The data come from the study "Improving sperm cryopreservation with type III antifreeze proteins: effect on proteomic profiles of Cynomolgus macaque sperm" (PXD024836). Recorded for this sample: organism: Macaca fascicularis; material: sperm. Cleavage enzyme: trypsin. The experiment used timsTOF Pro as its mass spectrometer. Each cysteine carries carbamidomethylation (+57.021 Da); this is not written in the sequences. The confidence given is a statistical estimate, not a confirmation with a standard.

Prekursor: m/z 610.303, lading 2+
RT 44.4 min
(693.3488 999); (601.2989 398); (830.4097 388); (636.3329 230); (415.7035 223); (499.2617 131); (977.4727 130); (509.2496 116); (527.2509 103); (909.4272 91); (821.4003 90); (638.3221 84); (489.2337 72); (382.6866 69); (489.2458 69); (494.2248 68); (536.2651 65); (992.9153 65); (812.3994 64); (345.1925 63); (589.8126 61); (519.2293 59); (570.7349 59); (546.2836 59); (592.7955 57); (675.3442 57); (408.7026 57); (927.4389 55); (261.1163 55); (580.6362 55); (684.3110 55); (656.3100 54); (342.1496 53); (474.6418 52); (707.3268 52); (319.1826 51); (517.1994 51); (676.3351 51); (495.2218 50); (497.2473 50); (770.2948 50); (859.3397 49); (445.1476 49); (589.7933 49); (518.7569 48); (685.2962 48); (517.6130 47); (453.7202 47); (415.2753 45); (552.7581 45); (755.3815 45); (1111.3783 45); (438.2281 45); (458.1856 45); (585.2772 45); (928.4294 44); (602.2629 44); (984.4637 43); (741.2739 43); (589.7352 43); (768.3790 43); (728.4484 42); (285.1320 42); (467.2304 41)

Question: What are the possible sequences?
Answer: ELFHGPTGSFK, 0.99

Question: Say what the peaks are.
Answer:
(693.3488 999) y(7); (601.2989 398) p-H2O(2+); (830.4097 388) y(8); (636.3329 230) y(6); (415.7035 223) y(8)(2+); (499.2617 131) a(4); (977.4727 130) y(9); (509.2496 116) b(4)-H2O; (527.2509 103) b(4); (909.4272 91) n/a; (821.4003 90) b(8)-H2O; (638.3221 84) n/a; (489.2337 72) n/a; (382.6866 69) b(7)-H2O(2+); (489.2458 69) y(9)(2+); (494.2248 68) n/a; (536.2651 65) n/a; (992.9153 65) n/a; (812.3994 64) y(8)-H2O; (345.1925 63) n/a; (589.8126 61) n/a; (519.2293 59) n/a; (570.7349 59) n/a; (546.2836 59) n/a; (592.7955 57) n/a; (675.3442 57) y(7)-H2O; (408.7026 57) n/a; (927.4389 55) n/a; (261.1163 55) n/a; (580.6362 55) n/a; (684.3110 55) n/a; (656.3100 54) n/a; (342.1496 53) internal FHG; (474.6418 52) n/a; (707.3268 52) n/a; (319.1826 51) n/a; (517.1994 51) n/a; (676.3351 51) y(7)-NH3; (495.2218 50) n/a; (497.2473 50) n/a; (770.2948 50) n/a; (859.3397 49) n/a; (445.1476 49) n/a; (589.7933 49) n/a; (518.7569 48) n/a; (685.2962 48) n/a; (517.6130 47) n/a; (453.7202 47) n/a; (415.2753 45) n/a; (552.7581 45) n/a; (755.3815 45) n/a; (1111.3783 45) n/a; (438.2281 45) y(4); (458.1856 45) n/a; (585.2772 45) n/a; (928.4294 44) n/a; (602.2629 44) n/a; (984.4637 43) n/a; (741.2739 43) n/a; (589.7352 43) n/a; (768.3790 43) n/a; (728.4484 42) n/a; (285.1320 42) internal FH; (467.2304 41) n/a

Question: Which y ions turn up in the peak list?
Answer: y4, y6, y7, y8 and y9.

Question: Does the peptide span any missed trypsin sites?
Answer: The peptide contains none.

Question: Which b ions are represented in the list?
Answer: b4.